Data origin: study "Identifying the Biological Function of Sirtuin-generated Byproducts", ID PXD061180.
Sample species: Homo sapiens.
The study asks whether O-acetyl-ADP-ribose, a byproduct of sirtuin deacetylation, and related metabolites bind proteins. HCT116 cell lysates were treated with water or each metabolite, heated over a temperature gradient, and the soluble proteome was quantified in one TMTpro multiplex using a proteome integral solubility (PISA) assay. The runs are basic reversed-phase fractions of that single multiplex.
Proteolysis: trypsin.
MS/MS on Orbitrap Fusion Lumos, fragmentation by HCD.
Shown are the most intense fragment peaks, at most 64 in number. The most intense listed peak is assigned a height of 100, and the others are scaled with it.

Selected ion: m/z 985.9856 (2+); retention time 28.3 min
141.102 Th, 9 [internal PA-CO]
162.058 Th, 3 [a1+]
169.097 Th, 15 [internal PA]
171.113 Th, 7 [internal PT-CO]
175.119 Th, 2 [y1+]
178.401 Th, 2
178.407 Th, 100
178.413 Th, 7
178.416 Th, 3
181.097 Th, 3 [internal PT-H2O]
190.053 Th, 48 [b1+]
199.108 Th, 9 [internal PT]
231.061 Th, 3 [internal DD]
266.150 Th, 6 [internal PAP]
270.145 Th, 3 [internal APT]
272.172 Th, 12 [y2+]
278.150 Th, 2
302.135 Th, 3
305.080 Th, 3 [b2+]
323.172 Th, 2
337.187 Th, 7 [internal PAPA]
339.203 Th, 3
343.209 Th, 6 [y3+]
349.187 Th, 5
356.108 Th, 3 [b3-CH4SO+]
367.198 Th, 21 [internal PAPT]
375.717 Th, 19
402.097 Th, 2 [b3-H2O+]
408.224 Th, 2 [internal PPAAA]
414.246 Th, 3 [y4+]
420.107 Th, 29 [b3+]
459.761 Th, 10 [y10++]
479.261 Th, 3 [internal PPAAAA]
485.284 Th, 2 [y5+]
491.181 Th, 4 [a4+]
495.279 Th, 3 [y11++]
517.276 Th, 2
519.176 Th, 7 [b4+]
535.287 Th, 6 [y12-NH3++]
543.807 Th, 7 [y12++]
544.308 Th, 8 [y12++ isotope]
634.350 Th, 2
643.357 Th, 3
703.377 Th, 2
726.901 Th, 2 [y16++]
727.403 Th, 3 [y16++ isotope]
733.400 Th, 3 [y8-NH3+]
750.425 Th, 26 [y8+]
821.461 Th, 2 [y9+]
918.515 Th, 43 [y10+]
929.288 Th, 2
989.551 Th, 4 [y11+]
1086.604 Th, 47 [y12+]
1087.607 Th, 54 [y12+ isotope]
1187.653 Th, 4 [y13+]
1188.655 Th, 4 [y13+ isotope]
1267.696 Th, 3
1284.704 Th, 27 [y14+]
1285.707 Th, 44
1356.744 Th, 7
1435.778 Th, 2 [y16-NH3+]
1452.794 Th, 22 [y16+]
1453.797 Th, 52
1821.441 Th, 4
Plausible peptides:
#1 [+42.0106]-M[+15.9949]DDVPAPTPAPAPPAAAAPR - 0.99
PTMs: acetylation on the N-terminus and oxidation on M1 | Formula: C86H135N23O28S | Calculated mass: 1969.9568 Da | Precursor error: -0.1 ppm | Backbone bonds with an ion: 16 of 19 | Source protein: Flt3-interacting zinc finger protein 1 (FIZ1, Q96SL8)